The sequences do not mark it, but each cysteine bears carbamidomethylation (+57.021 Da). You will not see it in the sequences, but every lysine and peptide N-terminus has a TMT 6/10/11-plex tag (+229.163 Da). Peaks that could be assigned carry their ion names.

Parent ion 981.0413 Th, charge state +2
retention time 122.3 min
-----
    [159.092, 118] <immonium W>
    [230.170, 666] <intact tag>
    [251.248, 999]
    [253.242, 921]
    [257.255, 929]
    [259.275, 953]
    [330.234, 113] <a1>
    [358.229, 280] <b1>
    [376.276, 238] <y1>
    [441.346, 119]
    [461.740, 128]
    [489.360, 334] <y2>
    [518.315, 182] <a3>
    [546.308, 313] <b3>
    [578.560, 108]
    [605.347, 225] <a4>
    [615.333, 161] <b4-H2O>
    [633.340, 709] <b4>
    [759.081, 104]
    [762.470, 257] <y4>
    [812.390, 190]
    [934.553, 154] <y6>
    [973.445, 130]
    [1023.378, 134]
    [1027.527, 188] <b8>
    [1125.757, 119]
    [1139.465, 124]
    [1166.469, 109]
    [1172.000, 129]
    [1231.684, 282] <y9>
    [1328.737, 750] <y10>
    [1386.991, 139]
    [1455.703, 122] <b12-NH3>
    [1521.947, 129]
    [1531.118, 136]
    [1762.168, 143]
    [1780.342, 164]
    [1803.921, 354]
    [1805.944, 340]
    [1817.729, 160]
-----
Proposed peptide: QSTSPPAETASWLK
Posterior probability: 0.99
Calculated monoisotopic mass: 1960.0671 Da
Precursor error: +0.5 ppm
Share of listed intensity explained: 43%
Bond coverage: 8 of 13
From protein: Reticulon-like protein (MGAL_10B026016, A0A8B6EAE0)
Protein's organism: Mytilus galloprovincialis
Measured neutral mass: 1960.068 Da
Residues the ladder does not order: S2-T3, P6-E8, T9-A10, S11-W12

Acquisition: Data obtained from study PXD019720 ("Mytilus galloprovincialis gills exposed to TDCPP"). Source organism: Mytilus galloprovincialis. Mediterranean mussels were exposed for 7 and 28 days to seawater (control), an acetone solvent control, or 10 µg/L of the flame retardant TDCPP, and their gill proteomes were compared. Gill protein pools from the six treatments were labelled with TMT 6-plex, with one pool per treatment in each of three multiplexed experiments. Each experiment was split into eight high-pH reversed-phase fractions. Sample conditions: run type: fraction series; material: gills; mixed conditions: control, solvent control (acetone) and TDCPP 10 µg/L at 7 and 28 days; extract: high pH reversed-phase peptide fraction; fraction: fraction 5. Enzyme used for proteolysis: trypsin. Instrument used: LTQ Orbitrap Elite.